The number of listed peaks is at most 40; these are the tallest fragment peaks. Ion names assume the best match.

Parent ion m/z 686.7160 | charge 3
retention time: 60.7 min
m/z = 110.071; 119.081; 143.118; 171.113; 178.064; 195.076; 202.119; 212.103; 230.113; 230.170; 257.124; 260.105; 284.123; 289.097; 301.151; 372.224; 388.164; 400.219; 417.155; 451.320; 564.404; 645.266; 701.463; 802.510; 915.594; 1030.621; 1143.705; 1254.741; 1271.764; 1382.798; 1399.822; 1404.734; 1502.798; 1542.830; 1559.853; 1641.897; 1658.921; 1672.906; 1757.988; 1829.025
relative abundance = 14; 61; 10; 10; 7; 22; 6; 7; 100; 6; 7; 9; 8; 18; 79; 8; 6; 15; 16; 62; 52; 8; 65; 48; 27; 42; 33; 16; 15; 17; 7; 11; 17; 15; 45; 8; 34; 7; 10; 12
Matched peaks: 451.320 [y1], 564.404 [y2], 701.463 [y3], 802.510 [y4], 915.594 [y5], 1030.621 [y6], 1143.705 [y7], 1271.764 [y8], 1399.822 [y9], 1559.853 [y10], 1658.921 [y11], 1757.988 [y12], 1829.025 [y13], 230.113 [b2], 301.151 [b3], 400.219 [b4], 1254.741 [y8-NH3], 1382.798 [y9-NH3], 1542.830 [y10-NH3], 1641.897 [y11-NH3], 212.103 [b2-H2O], 284.123 [b3-NH3], 202.119 [a2], 372.224 [a4], 143.118 [internal-AV-CO], 171.113 [internal-AV], 257.124 [internal-QQ], 260.105 [internal-VC[Carbamidomethyl]], 289.097 [internal-C[Carbamidomethyl]Q], 388.164 [internal-VC[Carbamidomethyl]Q], 417.155 [internal-C[Carbamidomethyl]QQ], 110.071 [immonium H]
ID: TQAVVC[Carbamidomethyl]QQLDLTHLK[TMTpro] [99%]
Mods: carbamidomethylation on C6 and a TMTpro tag on K15
Monoisotopic mass: 2057.1264 Da
Mass error: -0.1 ppm
Share of listed intensity explained: 85%
Cleavages seen: 13 of 14
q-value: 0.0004
From protein: ATP-binding cassette sub-family E member 1 (Abce1, A6IYH8)
Residues: 196-210
Species: Rattus norvegicus
Neutral mass: 2057.126 Da
Order not shown by the fragments: T1-Q2

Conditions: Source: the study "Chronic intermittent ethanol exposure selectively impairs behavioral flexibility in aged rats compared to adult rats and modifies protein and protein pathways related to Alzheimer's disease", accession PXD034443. The material is from Rattus norvegicus. Experimental condition: material: hippocampus; time: young adult (8 weeks old at start); tmt mix: ethanol gavage and water gavage rats; fraction: 23. Digest: trypsin. The peptides were measured on Q Exactive HF.